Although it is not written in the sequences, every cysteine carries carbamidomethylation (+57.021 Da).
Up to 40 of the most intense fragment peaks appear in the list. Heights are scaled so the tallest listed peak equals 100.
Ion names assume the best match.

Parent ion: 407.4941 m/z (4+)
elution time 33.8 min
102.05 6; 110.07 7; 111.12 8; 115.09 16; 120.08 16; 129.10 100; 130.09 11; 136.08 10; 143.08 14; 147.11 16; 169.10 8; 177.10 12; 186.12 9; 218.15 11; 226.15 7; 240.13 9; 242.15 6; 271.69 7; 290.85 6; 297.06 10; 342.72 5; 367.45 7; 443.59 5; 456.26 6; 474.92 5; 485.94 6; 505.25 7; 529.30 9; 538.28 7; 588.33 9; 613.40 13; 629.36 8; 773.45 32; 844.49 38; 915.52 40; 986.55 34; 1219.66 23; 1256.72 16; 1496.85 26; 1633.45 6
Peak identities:
102.05 → immonium E
115.09 → internal AA-CO
129.10 → y1-H2O
130.09 → y1-NH3
143.08 → internal AA
147.11 → y1
186.12 → internal GK
218.15 → y2
242.15 → b2
529.30 → y11++
588.33 → y5
629.36 → y13++
773.45 → y7
844.49 → y8
915.52 → y9
986.55 → y10
1496.85 → y15-NH3
Proposed sequence: LQKSLAAAAGKQELAK
Assignment confidence: very high, 99%
Modified residues: none
Monoisotopic mass: 1625.9465 Da
Bonds covered: 10 of 15
From protein: Somatostatin (SST, P61278)
Residues: 35-50
Taxon: Homo sapiens
Precursor neutral mass: 1625.947 Da
Order taken from the database: L1-Q2, S4-L5, G10-K11, Q12-L14

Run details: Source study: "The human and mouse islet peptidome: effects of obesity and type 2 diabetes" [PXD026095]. Species in the dataset: Homo sapiens and Mus musculus. Protease treatment was omitted before the peptides were measured. The data come from Q Exactive.